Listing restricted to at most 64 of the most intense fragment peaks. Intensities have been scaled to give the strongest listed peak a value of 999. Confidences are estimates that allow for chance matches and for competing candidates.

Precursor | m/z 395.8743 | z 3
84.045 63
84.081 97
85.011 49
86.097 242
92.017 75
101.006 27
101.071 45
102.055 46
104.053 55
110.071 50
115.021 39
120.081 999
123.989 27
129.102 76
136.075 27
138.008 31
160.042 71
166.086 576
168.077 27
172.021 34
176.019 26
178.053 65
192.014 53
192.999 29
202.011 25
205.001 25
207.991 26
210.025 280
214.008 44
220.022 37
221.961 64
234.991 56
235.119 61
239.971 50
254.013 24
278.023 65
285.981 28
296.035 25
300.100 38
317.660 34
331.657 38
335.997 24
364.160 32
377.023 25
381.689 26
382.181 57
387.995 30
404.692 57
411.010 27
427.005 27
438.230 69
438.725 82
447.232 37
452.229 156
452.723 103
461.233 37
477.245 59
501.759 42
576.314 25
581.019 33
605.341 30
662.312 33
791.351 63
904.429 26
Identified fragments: {"166.09": "y1 +F", "404.69": "b7^2", "461.23": "b8^2 +L", "168.08": "b2-H2O", "300.10": "b3-NH3", "662.31": "b6-NH3", "331.66": "b6-NH3^2", "791.35": "b7-NH3", "904.43": "b8-NH3", "452.23": "b8-H2O^2", "452.72": "b8-NH3^2", "501.76": "b9-H2O^2", "101.07": "a1", "235.12": "int. PH", "364.16": "int. PHE", "477.25": "int. PHEL", "576.31": "int. PHELV", "84.05": "Imm-E-H2O", "84.08": "Imm-K-NH3", "86.10": "Imm-L/I", "102.06": "Imm-E", "104.05": "Imm-M", "110.07": "Imm-H", "120.08": "Imm-F"}
Sequence: QGMKPHELVF
Reliability: 0.90
Modified residues: none
Chemical formula: C54H84N14O14S
Explained intensity: 61%
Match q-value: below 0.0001
Precursor neutral mass: 1184.601 Da

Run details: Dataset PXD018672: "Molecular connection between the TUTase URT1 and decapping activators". Sample species: Arabidopsis thaliana. Digestion: trypsin.